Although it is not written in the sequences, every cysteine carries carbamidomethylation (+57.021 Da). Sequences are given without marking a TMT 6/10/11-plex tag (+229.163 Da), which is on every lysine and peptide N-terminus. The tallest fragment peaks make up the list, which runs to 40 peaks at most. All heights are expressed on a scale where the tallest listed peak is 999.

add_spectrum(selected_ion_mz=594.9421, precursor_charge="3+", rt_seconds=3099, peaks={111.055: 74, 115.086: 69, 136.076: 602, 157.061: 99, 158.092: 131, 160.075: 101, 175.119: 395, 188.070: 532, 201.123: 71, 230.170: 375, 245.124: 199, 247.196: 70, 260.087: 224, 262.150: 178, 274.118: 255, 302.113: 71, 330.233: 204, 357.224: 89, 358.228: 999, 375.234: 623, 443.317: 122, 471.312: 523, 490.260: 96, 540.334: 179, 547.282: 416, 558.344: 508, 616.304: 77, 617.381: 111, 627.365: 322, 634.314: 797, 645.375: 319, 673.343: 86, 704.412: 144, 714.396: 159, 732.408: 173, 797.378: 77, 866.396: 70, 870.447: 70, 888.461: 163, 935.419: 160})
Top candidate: QLSSSSS[Phospho]YSGDISR
Posterior probability: 80%
Close rivals: QLSSSS[Phospho]SYSGDISR, 20%
Protein: Multidrug resistance-associated protein 1 (ABCC1, P33527)
Protein's organism: Homo sapiens
Ions assigned under the best match: 136.076 = immonium Y, 158.092 = y1-17, 175.119 = y1, 201.123 = internal-LS, 230.170 = whole tag, 245.124 = y2-17, 260.087 = internal-SGD, 262.150 = y2, 330.233 = a1, 357.224 = y3-18, 358.228 = b1, 375.234 = y3, 443.317 = a2, 471.312 = b2, 490.260 = y4, 540.334 = b3-18, 547.282 = y5, 558.344 = b3, 616.304 = y6-18, 617.381 = a4, 627.365 = b4-18, 634.314 = y6, 645.375 = b4, 704.412 = a5, 714.396 = b5-18, 732.408 = b5, 797.378 = y7, 866.396 = y8-98, 888.461 = b7-98

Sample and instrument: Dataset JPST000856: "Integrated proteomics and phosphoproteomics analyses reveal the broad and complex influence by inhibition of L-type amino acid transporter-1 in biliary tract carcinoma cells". Sample organism: Homo sapiens. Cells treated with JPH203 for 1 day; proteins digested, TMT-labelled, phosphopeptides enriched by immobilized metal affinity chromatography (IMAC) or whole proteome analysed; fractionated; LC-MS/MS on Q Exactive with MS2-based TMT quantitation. The sample: strain: KKU-100; material: biliary tract cancer cells; extract: IMAC phosphopeptide enrichment. Proteins were cut into peptides with trypsin. Spectra from Q Exactive.